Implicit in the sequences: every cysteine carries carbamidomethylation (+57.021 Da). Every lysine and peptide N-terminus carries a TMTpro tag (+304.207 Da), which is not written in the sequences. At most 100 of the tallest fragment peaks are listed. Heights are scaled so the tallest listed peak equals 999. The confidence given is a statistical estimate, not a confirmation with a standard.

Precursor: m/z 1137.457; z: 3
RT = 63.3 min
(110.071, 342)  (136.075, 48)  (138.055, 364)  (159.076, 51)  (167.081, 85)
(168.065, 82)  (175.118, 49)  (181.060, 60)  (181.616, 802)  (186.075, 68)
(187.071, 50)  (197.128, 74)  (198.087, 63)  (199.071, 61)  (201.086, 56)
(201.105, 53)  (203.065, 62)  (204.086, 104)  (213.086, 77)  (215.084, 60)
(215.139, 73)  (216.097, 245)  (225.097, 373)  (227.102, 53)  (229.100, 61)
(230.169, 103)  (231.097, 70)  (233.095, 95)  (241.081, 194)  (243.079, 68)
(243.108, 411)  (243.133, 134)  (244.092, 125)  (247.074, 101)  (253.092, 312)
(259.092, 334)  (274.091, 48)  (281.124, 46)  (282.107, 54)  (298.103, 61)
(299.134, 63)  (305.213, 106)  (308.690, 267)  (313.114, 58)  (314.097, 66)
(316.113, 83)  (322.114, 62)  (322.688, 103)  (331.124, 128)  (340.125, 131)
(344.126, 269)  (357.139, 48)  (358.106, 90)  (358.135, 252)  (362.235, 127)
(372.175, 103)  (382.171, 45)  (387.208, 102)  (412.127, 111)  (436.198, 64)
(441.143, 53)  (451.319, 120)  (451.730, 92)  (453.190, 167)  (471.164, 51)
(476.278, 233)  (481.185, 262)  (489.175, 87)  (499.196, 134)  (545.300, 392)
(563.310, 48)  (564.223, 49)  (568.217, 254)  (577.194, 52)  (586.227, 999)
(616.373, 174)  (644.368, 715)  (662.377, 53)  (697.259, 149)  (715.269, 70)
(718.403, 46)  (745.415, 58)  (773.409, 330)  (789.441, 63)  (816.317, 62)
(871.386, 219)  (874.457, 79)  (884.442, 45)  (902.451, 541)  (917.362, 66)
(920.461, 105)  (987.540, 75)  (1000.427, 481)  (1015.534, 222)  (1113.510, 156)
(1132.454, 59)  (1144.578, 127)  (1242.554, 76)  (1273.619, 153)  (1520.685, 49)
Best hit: GNS(+79.97)VEELEEMDSQDAEMTNTTEPMDHS
Confidence in the match: secure
Alternative assignments: none
Modified residues: phosphorylation on S3; Theoretical neutral mass: 3409.3482 Da; Intensity explained: 69%; Source protein: Deubiquitinating protein VCPIP1 (VCPIP1, Q96JH7); Observed mass: 3409.349 Da
Marked peaks: 110.071 (imm. H) | 159.076 (DA-CO internal) | 187.071 (DA internal) | 198.087 (SQ-H2O internal) | 201.086 (AE internal) | 201.105 (PM-CO internal) | 203.065 (DS internal) | 213.086 (TE-H2O internal) | 215.084 (MT-H2O internal) | 215.139 (EL-CO internal) | 216.097 (SQ internal) | 225.097 (y2-H2O) | 227.102 (EP internal) | 229.100 (PM internal) | 231.097 (TE internal) | 233.095 (MT internal) | 241.081 (EE-H2O internal) | 243.108 (y2) | 243.133 (EL internal) | 244.092 (QD internal) | 247.074 (MD internal) | 253.092 (DH internal) | 259.092 (EE internal) | 298.103 (DAE-H2O internal) | 305.213 (whole tag) | 313.114 (DSQ-H2O internal) | 316.113 (DAE internal) | 331.124 (DSQ internal) | 340.125 (y3-H2O) | 344.126 (PMD internal) | 358.135 (y3) | 362.235 (b1) | 372.175 (EEL internal) | 471.164 (y4-H2O) | 476.278 (b2) | 481.185 (PMDH internal) | 489.175 (y4) | 545.300 (b3-H3PO4) | 568.217 (y5-H2O) | 586.227 (y5) | 644.368 (b4-H3PO4) | 697.259 (y6-H2O) | 715.269 (y6) | 773.409 (b5-H3PO4) | 816.317 (y7) | 871.386 (b5) | 902.451 (b6-H3PO4) | 917.362 (y8) | 1000.427 (b6) | 1015.534 (b7-H3PO4) | 1113.510 (b7) | 1132.454 (y10) | 1144.578 (b8-H3PO4) | 1242.554 (b8) | 1273.619 (b9-H3PO4)

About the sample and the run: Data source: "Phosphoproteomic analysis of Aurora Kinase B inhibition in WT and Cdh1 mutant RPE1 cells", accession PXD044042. This one is from Homo sapiens. Recorded for this sample: strain: RPE1; material: cells; tmt mix: wild type and Cdh1 mutant, barasertib and untreated. Cleaved with trypsin. Mass spectrometer Orbitrap Eclipse, fragmentation HCD.